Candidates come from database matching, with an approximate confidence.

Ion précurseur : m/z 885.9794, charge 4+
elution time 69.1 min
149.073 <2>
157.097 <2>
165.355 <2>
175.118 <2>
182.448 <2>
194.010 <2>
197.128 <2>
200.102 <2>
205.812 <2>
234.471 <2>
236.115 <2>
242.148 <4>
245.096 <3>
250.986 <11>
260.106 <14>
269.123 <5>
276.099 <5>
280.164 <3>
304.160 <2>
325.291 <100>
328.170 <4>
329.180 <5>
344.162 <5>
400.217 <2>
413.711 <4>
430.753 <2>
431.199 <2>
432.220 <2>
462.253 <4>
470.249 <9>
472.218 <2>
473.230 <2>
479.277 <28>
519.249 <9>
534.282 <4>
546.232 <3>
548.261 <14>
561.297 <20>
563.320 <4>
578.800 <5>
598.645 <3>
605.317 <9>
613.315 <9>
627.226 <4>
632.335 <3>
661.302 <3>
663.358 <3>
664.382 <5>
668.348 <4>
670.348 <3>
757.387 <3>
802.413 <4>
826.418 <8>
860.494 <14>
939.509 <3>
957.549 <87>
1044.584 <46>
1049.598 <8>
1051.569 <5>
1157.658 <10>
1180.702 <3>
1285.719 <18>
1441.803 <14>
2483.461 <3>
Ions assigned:
175.118  y1 +R
563.320  y4 +FQL
664.382  y5 +T
860.494  y7 +PV
430.753  y7^2
957.549  y8 +P
479.277  y8^2
1044.584  y9 +S
1157.658  y10 +L
1285.719  y11 +Q
1441.803  y13 +GV
276.099  b2 +M(+15.99)Q
472.218  b4 +PV
757.387  b7 +TIA
668.348  b6-H2O
826.418  b8-H2O
157.097  internal VG
197.128  internal PV
200.102  internal QA
242.148  internal LQ
329.180  internal SLQ
400.217  internal ASLQ
670.348  internal PPVTFQ
Putative IDs:
1. M(+15.99)QPVTIASLQASVLPMVSMVGVQLSPPVTFQLR (90%)
PTMs: oxidation on M1
Calculated mass: 3539.8918 Da
Precursor mass error: -0.9 ppm
Share of listed intensity explained: 48%
From protein: Nucleoplasmin-2 (NPM2, Q86SE8)
Position in protein: 75-107
Species: Homo sapiens
Residues whose order the peaks leave open: M1-Q2, P3-V4, T5-A7, S8-V20, G21-V22, P27-V28, F30-L32

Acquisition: Derived from Homo sapiens. Peptides were produced with trypsin as the protease. The peptide ions were fragmented by HCD.